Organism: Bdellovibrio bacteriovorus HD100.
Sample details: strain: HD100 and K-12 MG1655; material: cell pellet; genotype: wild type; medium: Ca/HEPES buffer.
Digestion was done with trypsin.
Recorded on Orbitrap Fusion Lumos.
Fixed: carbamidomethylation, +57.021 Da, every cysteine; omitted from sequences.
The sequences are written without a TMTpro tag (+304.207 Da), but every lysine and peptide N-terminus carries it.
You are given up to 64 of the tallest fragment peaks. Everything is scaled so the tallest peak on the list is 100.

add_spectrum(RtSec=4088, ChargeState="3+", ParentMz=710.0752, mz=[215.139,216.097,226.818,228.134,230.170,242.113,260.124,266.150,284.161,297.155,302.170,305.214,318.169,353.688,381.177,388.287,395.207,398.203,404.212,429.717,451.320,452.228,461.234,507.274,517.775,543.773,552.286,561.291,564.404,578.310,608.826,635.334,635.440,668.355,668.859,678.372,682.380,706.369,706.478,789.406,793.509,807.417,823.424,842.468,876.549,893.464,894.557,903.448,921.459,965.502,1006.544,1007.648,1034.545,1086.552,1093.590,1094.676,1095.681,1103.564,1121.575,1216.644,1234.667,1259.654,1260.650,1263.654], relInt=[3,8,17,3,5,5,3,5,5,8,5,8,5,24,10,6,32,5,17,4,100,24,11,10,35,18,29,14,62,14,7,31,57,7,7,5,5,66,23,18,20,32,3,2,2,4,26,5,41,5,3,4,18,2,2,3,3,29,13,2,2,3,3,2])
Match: SDAGATNLSITSAALK (prob. 99%)
Calculated mass: 2127.2032 Da; Precursor mass error: +0.2 ppm; Bonds covered: 14 of 15; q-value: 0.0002; Protein match: Schlafen group 3-like DNA/RNA helicase domain-containing protein (Bd2676, Q6MJU2); Protein's organism: Bdellovibrio bacteriovorus
Identified fragments: 451.320 y1; 564.404 y2; 635.440 y3; 706.478 y4; 793.509 y5; 894.557 y6; 1007.648 y7; 1094.676 y8; 507.274 b2; 578.310 b3; 635.334 b4; 706.369 b5; 807.417 b6; 921.459 b7; 1034.545 b8; 1121.575 b9; 1234.667 b10; 876.549 y6-H2O; 789.406 b6-H2O; 903.448 b7-H2O; 1103.564 b9-H2O; 1216.644 b10-H2O; 678.372 a5; 893.464 a7; 1006.544 a8; 215.139 int(IT); 216.097 int(TN); 228.134 int(NL); 242.113 int(TSA-H2O); 260.124 int(TSA); 284.161 int(SIT-H2O); 302.170 int(SIT); 305.214 tag ion; 1095.681 y8 M+1